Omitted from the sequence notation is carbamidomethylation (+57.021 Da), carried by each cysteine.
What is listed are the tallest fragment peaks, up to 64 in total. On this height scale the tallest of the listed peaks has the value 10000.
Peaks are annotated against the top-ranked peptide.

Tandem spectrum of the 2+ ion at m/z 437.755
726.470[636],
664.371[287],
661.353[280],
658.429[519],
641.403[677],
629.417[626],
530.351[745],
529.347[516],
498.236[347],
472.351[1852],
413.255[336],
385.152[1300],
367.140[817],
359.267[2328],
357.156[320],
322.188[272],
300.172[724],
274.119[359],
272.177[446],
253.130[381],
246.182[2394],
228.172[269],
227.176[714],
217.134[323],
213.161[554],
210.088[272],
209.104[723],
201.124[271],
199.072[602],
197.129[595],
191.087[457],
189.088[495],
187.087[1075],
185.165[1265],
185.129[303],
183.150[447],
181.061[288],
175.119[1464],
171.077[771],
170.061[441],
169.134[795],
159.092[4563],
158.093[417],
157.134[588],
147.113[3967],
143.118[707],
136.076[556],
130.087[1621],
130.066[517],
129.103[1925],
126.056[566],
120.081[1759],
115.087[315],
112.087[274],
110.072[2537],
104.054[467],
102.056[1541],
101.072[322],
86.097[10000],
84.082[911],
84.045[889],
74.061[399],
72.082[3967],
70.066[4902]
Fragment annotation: 147.113 = y1, 246.182 = y2, 359.267 = y3, 472.351 = y4, 658.429 = y5, 129.103 = y1-H2O, 130.087 = y1-NH3, 228.172 = y2-H2O, 641.403 = y5-NH3, 199.072 = b2-H2O, 385.152 = b3-H2O, 498.236 = b4-H2O, 102.056 = a1, 189.088 = a2, 185.165 = int LV-CO, 213.161 = int LV, 227.176 = int LL, 272.177 = int WL-CO, 274.119 = int SW, 300.172 = int WL, 413.255 = int WLL, 72.082 = immonium V, 84.045 = immonium E-H2O, 84.082 = immonium K-NH3, 86.097 = immonium L/I, 159.092 = immonium W
Leading candidate: ESWLLVK
How sure: firm, 99%
Other contenders: n/a
Mods: none | Chemical formula: C42H67N9O11 | Calculated monoisotopic mass: 873.4960 Da | Matched intensity: 62% | Taxon: Streptomyces rimosus

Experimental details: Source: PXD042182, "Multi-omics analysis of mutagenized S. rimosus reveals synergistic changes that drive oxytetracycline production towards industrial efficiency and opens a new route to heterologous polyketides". The sample material stems from Streptomyces rimosus subsp. rimosus. The sample: material: cells. Protease used: trypsin. Measured on Q Exactive HF. Charge deconvolution was applied to those fragments whose charge was readable.